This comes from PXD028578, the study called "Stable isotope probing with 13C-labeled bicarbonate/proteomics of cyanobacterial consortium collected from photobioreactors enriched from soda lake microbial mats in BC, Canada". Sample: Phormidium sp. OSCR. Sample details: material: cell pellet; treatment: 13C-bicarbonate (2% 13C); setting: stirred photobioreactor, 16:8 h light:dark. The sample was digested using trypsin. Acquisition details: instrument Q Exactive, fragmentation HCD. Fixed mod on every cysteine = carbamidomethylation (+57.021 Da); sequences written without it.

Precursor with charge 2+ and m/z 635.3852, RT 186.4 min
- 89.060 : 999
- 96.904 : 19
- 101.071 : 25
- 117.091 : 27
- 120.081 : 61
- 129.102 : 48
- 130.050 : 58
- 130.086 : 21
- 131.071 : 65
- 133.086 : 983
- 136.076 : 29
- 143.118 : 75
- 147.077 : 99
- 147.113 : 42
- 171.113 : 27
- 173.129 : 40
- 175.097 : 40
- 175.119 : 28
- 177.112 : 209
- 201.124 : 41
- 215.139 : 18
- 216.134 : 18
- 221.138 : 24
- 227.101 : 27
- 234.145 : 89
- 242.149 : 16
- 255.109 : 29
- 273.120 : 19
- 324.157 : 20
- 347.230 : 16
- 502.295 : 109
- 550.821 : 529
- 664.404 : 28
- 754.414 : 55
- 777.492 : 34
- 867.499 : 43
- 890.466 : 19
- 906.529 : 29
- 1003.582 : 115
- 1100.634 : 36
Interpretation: SILQLIELGQR (toss-up)
Ions assigned:
101.071	imm(Q)
173.129	a2
175.119	y1
201.124	b2